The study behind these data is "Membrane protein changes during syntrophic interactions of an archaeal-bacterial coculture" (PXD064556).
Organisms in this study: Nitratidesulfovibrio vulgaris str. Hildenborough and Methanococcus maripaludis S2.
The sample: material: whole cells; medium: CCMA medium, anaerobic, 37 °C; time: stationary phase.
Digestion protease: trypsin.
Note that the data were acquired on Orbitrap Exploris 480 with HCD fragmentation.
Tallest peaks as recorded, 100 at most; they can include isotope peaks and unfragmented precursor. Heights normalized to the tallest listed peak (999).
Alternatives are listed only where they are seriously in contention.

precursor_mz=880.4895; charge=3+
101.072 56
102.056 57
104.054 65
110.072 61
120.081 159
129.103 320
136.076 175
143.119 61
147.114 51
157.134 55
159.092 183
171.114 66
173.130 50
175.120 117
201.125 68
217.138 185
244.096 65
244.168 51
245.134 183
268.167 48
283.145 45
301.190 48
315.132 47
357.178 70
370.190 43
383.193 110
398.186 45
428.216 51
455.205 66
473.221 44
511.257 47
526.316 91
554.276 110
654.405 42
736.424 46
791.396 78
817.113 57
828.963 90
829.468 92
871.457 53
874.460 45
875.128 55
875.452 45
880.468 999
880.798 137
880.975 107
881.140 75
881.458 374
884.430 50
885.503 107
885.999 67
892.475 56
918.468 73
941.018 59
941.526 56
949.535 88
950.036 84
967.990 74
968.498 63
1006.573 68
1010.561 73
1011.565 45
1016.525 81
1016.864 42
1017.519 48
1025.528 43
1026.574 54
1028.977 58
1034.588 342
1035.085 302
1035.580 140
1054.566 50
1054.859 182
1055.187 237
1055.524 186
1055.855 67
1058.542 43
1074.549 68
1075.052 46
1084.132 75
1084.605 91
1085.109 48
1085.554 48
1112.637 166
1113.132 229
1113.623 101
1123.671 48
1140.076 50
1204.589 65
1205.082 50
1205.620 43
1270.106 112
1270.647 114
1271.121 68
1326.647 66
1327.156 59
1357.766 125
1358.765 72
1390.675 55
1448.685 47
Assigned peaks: 175.120 y1 +R; 526.316 y4 +HTL; 654.405 y5 +K; 1123.671 y9; 1357.766 y11 +SF; 828.963 y14(2+) +ADI; 885.503 y15(2+) +L; 949.535 y16(2+) +Q; 1034.588 y18(2+) +GL; 1084.132 y19(2+) +V; 1112.637 y20(2+) +G; 473.221 b5; 1054.566 b11; 941.018 y16-17(2+); 398.186 b4-18; 455.205 b5-18; 554.276 b6-18; 101.072 a2; 1026.574 a11; 357.178 int IEN; 428.216 int QLAD; 102.056 immonium E; 110.072 immonium H; 120.081 immonium F; 159.092 immonium W; 829.468 y14(2+)+i; 885.999 y15(2+)+i; 941.526 y16-17(2+)+i; 950.036 y16(2+)+i; 1035.085 y18(2+)+i; 1035.580 y18(2+)+2i; 1113.132 y20(2+)+i; 1358.765 y11+i
Best match: AGTWGVGLQLADISFIENLKHTLR
Certainty: secure
Modified residues: none | Formula: C120H191N33O34 | From protein: Porin (DVU_0799, Q72DY0) | Location: 356-379 | Measured neutral mass: 2638.447 Da | Peptide ends: one end was not made by the enzyme | Order taken from the database: A1-W4, G7-L8, D12-I13, S14-F15, I16-L19, H21-L23